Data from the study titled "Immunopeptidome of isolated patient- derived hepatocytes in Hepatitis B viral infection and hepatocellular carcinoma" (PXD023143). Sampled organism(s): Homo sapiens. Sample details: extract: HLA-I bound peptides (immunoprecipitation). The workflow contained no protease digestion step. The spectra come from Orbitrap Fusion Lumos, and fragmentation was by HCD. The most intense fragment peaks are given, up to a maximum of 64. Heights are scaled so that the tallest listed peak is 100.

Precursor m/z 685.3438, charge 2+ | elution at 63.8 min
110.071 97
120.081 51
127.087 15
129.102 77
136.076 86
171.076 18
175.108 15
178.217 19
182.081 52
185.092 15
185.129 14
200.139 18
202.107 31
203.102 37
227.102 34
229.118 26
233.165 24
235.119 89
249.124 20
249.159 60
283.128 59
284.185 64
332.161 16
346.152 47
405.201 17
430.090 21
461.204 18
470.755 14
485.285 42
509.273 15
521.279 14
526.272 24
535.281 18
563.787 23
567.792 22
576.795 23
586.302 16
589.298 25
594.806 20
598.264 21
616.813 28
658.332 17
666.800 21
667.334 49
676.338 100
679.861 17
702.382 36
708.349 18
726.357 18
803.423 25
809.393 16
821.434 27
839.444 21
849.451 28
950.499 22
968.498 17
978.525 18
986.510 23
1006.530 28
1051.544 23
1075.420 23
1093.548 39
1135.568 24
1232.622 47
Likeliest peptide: HPEYAKIFTTY (confidence 0.99)
Modifications: none
Chemical formula: C66H92N14O18
Calculated mass: 1368.6714 Da
Explained intensity: 55%
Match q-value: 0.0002
Residues the ladder does not order: Y4-A5
Peak identities:
110.071 97 immonium H
120.081 51 immonium F
127.087 15 ?
129.102 77 ?
136.076 86 immonium Y
171.076 18 ?
175.108 15 internal TT-CO
178.217 19 ?
182.081 52 y1+
185.092 15 internal TT-H2O
185.129 14 ?
200.139 18 internal AK
202.107 31 ?
203.102 37 internal TT
227.102 34 internal PE
229.118 26 ?
233.165 24 ?
235.119 89 b2+
249.124 20 internal FT
249.159 60 ?
283.128 59 y2+
284.185 64 ?
332.161 16 ?
346.152 47 b3-H2O+
405.201 17 ?
430.090 21 ?
461.204 18 internal PEYA
470.755 14 ?
485.285 42 ?
509.273 15 ?
521.279 14 ?
526.272 24 ?
535.281 18 b9-H2O++
563.787 23 ?
567.792 22 ?
576.795 23 ?
586.302 16 ?
589.298 25 internal PEYAK
594.806 20 b10++
598.264 21 b5+
616.813 28 y10++
658.332 17 ?
666.800 21 ?
667.334 49 ?
676.338 100 precursor-H2O++
679.861 17 ?
702.382 36 internal PEYAKI
708.349 18 b6-H2O+
726.357 18 b6+
803.423 25 ?
809.393 16 ?
821.434 27 b7-H2O+
839.444 21 b7+
849.451 28 ?
950.499 22 ?
968.498 17 b8-H2O+
978.525 18 ?
986.510 23 b8+
1006.530 28 y8+
1051.544 23 ?
1075.420 23 ?
1093.548 39 ?
1135.568 24 y9+
1232.622 47 y10+